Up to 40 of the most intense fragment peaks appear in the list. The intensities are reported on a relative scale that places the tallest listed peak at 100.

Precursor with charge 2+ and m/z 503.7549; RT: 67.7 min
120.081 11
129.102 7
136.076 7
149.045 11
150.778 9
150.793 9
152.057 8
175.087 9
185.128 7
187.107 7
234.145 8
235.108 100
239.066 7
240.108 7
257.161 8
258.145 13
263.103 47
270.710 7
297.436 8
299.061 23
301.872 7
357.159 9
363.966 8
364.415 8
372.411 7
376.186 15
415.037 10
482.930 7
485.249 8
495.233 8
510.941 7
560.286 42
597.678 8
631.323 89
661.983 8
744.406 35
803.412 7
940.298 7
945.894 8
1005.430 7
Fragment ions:
560.286  y5
631.323  y6
744.406  y7
263.103  b2
376.186  b3
129.102  y1-18
257.161  y2-18
258.145  y2-17
235.108  a2
185.128  internal LA
357.159  internal PMQ
120.081  imm(F)
Top hit: DFLAGPMQK
How sure: 0.90
Also possible: none in contention
Modifications: none | Chemical formula: C45H71N11O13S | Calculated mass: 1005.4954 Da | Explained intensity: 62% | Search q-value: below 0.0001 | Protein's organism: Chlamydomonas reinhardtii

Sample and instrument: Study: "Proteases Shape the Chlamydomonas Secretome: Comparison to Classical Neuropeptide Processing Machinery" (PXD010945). The sample derives from Chlamydomonas reinhardtii. Sample details: material: soluble secretome of mating gametes; extract: SDS-PAGE gel slice, tryptic digest. The peptides come from proteins digested with trypsin. Analysis was carried out on Orbitrap Fusion.